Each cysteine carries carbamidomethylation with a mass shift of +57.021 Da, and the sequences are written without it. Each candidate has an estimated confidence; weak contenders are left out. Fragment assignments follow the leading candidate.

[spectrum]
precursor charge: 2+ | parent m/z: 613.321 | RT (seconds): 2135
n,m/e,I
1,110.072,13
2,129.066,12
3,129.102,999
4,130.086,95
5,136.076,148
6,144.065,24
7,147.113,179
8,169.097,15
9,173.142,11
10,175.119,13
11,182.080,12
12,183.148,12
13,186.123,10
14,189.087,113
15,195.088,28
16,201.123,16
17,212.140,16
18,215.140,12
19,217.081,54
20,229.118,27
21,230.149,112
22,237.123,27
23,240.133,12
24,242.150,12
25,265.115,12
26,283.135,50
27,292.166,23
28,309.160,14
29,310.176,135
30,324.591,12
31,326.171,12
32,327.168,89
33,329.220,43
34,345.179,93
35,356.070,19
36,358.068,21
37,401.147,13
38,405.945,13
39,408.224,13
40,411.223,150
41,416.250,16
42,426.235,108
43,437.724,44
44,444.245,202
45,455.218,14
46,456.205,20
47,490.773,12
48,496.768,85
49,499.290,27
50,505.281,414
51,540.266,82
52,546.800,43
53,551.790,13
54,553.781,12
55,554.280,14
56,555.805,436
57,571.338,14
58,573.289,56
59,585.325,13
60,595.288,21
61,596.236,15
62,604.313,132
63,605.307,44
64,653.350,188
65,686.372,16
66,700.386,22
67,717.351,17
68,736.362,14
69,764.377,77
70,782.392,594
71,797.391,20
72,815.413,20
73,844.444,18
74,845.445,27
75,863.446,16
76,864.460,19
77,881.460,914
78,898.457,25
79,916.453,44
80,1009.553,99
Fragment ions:
* 129.102 = y(1)-H2O
* 881.460 = y(7)
* 782.392 = y(6)
* 555.805 = y(9)++
* 505.281 = y(8)++
* 444.245 = b(4)
* 653.350 = y(5)
* 147.113 = y(1)
* 411.223 = y(3)
* 136.076 = imm. Y
* 310.176 = y(2)
* 604.313 = precursor-H2O++
* 189.087 = a(2)
* 230.149 = internal TK
* 426.235 = b(4)-H2O
* 1009.553 = y(8)
* 130.086 = y(1)-NH3
* 345.179 = b(3)
* 327.168 = b(3)-H2O
* 496.768 = y(8)-NH3++
* 540.266 = y(4)
* 764.377 = y(6)-H2O
* 573.289 = b(5)
* 217.081 = b(2)
* 916.453 = b(8)
* 329.220 = internal TKV
* 546.800 = y(9)-H2O++
* 229.118 = internal VE
* 898.457 = b(8)-H2O
* 292.166 = y(2)-H2O
* 815.413 = b(7)
* 416.250 = a(4)
* 863.446 = y(7)-H2O
* 201.123 = internal VE-CO
* 686.372 = b(6)
* 212.140 = internal TK-H2O
Peptide: DTKVELETYK 0.99
PTMs: none | Backbone bonds with an ion: 9 of 9 | Precursor neutral mass: 1224.627 Da

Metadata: Material from Homo sapiens was analysed. Note that fragmentation was by HCD.